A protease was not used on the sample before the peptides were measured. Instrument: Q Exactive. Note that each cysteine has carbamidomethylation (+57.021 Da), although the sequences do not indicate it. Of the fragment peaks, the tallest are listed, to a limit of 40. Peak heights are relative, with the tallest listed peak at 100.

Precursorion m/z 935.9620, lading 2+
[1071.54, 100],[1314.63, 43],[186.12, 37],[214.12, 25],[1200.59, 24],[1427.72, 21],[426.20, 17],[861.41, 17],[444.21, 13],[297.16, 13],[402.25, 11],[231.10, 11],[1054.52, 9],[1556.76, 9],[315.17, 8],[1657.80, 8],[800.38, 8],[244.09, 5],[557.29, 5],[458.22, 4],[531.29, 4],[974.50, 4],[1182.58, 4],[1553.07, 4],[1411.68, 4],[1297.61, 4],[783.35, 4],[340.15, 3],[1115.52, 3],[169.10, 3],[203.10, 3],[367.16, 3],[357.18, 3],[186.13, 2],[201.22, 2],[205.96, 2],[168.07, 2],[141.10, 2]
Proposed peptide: NVTELNEPLSNEERNL
Confidence in the match: confident
Elemental formula: C77H127N23O31
Intensity explained: 93%
Backbone bonds with an ion: 10 of 15
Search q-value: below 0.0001
Protein's organism: Mus musculus
Neutral mass: 1869.909 Da
Order not fixed by the main ion series: N1-V2, S10-E12, R14-L16
Assigned peaks:
[1071.54, 100] (y9),[1314.63, 43] (y11),[186.12, 37] (a2),[214.12, 25] (b2),[1200.59, 24] (y10),[1427.72, 21] (y12),[426.20, 17] (b4-H2O),[861.41, 17] (y7),[444.21, 13] (b4),[297.16, 13] (b3-H2O),[402.25, 11] (y3),[231.10, 11] (int TE),[1054.52, 9] (y9-NH3),[1556.76, 9] (y13),[315.17, 8] (b3),[1657.80, 8] (y14),[800.38, 8] (b7),[244.09, 5] (int NE),[557.29, 5] (b5),[458.22, 4] (int TELN),[531.29, 4] (y4),[974.50, 4] (y8),[1182.58, 4] (y10-H2O),[1553.07, 4] (none),[1411.68, 4] (none),[1297.61, 4] (y11-NH3),[783.35, 4] (b7-NH3),[340.15, 3] (none),[1115.52, 3] (none),[169.10, 3] (none),[203.10, 3] (int TE-CO),[367.16, 3] (none),[357.18, 3] (int ELN),[186.13, 2] (none),[201.22, 2] (none),[205.96, 2] (none),[168.07, 2] (none),[141.10, 2] (none)